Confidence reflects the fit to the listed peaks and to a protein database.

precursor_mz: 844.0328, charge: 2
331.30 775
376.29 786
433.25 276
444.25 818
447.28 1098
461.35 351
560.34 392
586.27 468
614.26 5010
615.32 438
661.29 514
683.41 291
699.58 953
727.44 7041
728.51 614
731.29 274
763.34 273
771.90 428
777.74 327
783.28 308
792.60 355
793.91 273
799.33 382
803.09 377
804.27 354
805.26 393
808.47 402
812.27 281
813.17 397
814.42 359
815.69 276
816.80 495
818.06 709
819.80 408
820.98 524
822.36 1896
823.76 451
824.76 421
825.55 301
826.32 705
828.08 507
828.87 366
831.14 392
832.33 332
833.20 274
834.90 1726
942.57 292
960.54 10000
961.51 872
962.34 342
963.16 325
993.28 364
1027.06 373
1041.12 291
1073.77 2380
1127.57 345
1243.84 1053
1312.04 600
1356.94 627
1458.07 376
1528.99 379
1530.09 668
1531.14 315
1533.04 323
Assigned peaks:
mz,ion
376.29,y1
447.28,y2
560.34,y3
661.29,y4
792.60,y5
960.54,y7
1073.77,y8
1243.84,y9
1356.94,y10
331.30,b1
444.25,b2
614.26,b3
727.44,b4
1127.57,b8
942.57,y7-H2O
586.27,a3
699.58,a4
834.90,precursor-H2O^2+
615.32,b3 isotope
728.51,b4 isotope
961.51,y7 isotope
Sequence: [+229.1629]-TLK[+42.0106]IPAMTIAK[+229.1629]
Match confidence: 99%
Molecular formula: C72[13C]8H141N15[15N]2O19S
Calculated monoisotopic mass: 1686.0519 Da
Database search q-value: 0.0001
Protein match: 60 kDa heat shock protein, mitochondrial (HSPD1, P10809)
Residues: 471-481
Observed mass: 1686.051 Da
Order not fixed by the main ion series: P5-A6

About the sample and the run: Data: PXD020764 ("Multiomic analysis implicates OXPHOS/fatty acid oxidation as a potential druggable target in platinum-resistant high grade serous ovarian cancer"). The biological source of the sample is Homo sapiens. Sample conditions: material: cells; health: high grade serous ovarian cancer; extract: acetyl-lysine peptide enrichment (acetylome); multiplexed conditions: cell line pairs (platinum-sensitive and resistant), carboplatin 8 h, 24 h or vehicle, plus bridge channel. Digest: trypsin. The peptide ions were fragmented by CID; the mass spectrometer was Orbitrap Fusion. MS2 resolution: low (0.5 m/z tolerance).